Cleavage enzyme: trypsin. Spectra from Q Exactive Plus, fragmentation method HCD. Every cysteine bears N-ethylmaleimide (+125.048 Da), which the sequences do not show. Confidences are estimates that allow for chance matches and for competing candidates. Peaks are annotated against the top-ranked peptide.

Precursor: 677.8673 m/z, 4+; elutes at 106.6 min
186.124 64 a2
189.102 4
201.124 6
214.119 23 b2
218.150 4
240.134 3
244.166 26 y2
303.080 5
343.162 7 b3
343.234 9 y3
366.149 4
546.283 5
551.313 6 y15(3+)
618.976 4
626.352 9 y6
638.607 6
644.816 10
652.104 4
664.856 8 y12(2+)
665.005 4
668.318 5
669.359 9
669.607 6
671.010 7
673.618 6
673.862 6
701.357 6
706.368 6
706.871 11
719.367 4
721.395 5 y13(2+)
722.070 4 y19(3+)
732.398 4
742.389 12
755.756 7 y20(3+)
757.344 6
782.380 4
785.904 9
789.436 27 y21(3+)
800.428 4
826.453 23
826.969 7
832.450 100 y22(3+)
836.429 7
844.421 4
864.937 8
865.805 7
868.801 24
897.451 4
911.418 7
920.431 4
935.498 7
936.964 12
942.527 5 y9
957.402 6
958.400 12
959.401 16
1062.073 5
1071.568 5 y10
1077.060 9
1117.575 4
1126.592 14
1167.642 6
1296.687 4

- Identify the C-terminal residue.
  That is lysine (K).

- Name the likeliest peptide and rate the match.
  1. NVETTIRNEPLIEKETSKPADVPK: 0.99

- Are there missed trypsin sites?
  2: after R7 and K14.

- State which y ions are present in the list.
  y2, y3, y6, y9, y10, y12, y13, y15, y19, y20, y21 and y22.